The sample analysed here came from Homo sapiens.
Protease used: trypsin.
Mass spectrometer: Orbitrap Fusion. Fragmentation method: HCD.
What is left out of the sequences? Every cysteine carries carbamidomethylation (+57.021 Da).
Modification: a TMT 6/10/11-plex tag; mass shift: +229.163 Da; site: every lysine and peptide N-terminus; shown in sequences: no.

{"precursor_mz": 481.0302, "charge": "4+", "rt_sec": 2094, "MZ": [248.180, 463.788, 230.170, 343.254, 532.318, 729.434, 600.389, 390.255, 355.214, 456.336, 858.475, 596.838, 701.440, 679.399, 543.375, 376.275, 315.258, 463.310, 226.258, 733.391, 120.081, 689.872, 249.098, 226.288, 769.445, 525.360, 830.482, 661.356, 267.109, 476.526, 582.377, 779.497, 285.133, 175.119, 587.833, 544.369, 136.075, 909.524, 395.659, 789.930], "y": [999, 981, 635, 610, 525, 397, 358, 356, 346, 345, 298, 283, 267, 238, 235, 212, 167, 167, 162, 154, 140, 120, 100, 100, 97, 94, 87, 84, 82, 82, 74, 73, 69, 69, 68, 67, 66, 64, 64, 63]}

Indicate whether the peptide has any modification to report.
None to report.

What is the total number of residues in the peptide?
A total of 14 residues.

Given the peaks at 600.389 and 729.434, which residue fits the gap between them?
They sit 129.045 apart, and that matches glutamate (E) (residue mass 129.043).

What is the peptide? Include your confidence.
ILGSETLATVEDSK [high]

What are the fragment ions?
whole tag at 230.170 | a(1) at 315.258 | b(1) at 343.254 | y(1) at 376.275 | b(2) at 456.336 | y(2) at 463.310 | precursor-H2O++++ at 476.526 | b(4)-H2O at 582.377 | y(9)-H2O++ at 587.833 | y(9)++ at 596.838 | b(4) at 600.389 | y(10)++ at 661.356 | a(5) at 701.440 | b(5) at 729.434 | y(12)++ at 733.391 | y(13)++ at 789.930 | b(6) at 830.482